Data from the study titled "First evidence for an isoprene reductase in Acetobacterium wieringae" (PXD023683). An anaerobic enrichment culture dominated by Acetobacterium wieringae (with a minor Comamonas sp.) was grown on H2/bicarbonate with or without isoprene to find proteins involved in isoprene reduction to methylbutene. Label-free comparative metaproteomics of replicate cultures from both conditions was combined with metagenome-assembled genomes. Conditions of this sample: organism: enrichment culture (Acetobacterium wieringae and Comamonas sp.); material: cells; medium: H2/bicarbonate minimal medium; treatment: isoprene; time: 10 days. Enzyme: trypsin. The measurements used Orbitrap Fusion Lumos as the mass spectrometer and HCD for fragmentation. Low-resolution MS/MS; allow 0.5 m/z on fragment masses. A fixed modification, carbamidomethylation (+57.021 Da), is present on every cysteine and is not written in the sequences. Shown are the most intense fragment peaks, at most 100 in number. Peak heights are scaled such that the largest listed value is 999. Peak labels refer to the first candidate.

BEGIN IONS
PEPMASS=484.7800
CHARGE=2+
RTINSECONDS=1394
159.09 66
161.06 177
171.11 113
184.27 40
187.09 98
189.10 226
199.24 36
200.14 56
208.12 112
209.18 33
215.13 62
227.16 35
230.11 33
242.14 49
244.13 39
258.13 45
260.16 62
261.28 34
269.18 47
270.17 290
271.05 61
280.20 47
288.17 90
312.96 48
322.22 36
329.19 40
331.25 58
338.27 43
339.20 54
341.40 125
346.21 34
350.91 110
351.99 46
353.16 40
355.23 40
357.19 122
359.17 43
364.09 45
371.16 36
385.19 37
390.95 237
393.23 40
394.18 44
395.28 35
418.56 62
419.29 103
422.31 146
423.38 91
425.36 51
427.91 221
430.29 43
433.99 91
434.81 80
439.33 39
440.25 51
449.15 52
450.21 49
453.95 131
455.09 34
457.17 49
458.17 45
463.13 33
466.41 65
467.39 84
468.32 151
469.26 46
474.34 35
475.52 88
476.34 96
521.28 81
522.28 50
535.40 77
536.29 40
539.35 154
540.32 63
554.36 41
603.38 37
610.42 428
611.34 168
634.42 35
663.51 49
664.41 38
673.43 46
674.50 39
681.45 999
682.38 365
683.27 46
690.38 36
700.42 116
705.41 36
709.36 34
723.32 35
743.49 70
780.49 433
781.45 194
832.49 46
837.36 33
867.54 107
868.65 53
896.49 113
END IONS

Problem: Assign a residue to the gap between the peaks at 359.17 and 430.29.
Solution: Spacing 71.12 -> alanine (A), residue mass 71.04.

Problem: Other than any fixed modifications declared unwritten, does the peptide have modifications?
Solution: No modification to report.

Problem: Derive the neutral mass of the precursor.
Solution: 967.545 Da, found by subtracting 1.00728 from the m/z and multiplying the difference by 2.

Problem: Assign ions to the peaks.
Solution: 468.32 y(4); 539.35 y(5); 610.42 y(6); 681.45 y(7); 341.40 y(7)(2+); 780.49 y(8); 390.95 y(8)(2+); 867.54 y(9); 189.10 b(2); 288.17 b(3); 359.17 b(4); 430.29 b(5); 709.36 b(8); 171.11 b(2)-18; 270.17 b(3)-18; 161.06 a(2); 469.26 y(4) M+1; 540.32 y(5) M+1; 611.34 y(6) M+1; 682.38 y(7) M+1; 781.45 y(8) M+1; 868.65 y(9) M+1

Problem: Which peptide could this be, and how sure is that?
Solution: TSVAAAHALK
Match probability: 99%

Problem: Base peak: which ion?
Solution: m/z 681.45, ion y(7), the last 7 residues (AAAHALK), charge 1+.

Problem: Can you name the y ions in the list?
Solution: y4, y5, y6, y7, y8 and y9.